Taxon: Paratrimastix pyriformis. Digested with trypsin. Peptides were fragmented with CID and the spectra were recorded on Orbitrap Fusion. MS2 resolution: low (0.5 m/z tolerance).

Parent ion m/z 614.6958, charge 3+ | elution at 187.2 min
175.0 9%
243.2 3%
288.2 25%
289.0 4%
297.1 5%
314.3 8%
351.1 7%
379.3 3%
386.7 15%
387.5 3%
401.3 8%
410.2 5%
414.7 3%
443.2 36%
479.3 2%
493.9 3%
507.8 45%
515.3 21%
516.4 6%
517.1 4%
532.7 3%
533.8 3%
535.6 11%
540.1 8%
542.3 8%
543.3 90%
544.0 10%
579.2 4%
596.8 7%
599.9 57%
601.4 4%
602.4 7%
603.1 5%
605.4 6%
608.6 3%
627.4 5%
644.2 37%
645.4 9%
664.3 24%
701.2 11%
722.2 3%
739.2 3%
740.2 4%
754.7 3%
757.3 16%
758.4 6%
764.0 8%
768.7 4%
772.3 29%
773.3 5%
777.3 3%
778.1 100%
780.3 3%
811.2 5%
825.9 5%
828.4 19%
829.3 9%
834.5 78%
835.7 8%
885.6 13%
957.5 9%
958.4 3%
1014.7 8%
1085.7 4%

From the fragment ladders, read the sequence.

The neutral mass calculated from the precursor m/z 614.6958 and charge 3+ is 1841.066 Da.

y ions, from the C-terminus, starting at water plus a proton (19.018):
y1 175.0: +156.0 = R
y2 288.2: +113.2 = L/I
y3 401.3: +113.1 = L/I
y4 515.3: +114.0 = N
y5 644.2: +128.9 = E
y6 757.3: +113.1 = L/I
y7 828.4: +71.1 = A
y8 957.5: +129.1 = E
Gap from the last y ion to MH+: 884.6 = unidentified residues

Take a proton (1.007) as the start and read the b series from the N-terminus:
b(n) 602.4: +601.4 = tentatively W + W, after taking off the terminal +229.16
b(n) 701.2: +98.8 = V
b(n) 772.3: +71.1 = A
b(n) 885.6: +113.3 = L/I
b(n) 1014.7: +129.1 = E
b(n) 1085.7: +71.0 = A

Combined: [601.4 Da]VALEALENLLR. These steps give only the mass of each gap. L stands for leucine or isoleucine, which have the same mass.

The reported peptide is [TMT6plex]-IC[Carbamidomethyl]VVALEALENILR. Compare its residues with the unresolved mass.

601.4 = [TMT6plex]-IC[Carbamidomethyl]V (calculated 601.346)
The whole peptide comes to 1841.065 Da, against 1841.066 measured.

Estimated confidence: 99%
Annotation: 175.0 y1, 288.2 y2, 401.3 y3, 515.3 y4, 644.2 y5, 757.3 y6, 828.4 y7, 414.7 y7(2+), 957.5 y8, 479.3 y8(2+), 535.6 y9(2+), 602.4 b3, 701.2 b4, 772.3 b5, 386.7 b5(2+), 885.6 b6, 443.2 b6(2+), 1014.7 b7, 507.8 b7(2+), 1085.7 b8, 543.3 b8(2+), 599.9 b9(2+), 664.3 b10(2+), 778.1 b12(2+), 834.5 b13(2+), 516.4 y4 iso1, 645.4 y5 iso1, 758.4 y6 iso1, 773.3 b5 iso1, 829.3 y7 iso1, 958.4 y8 iso1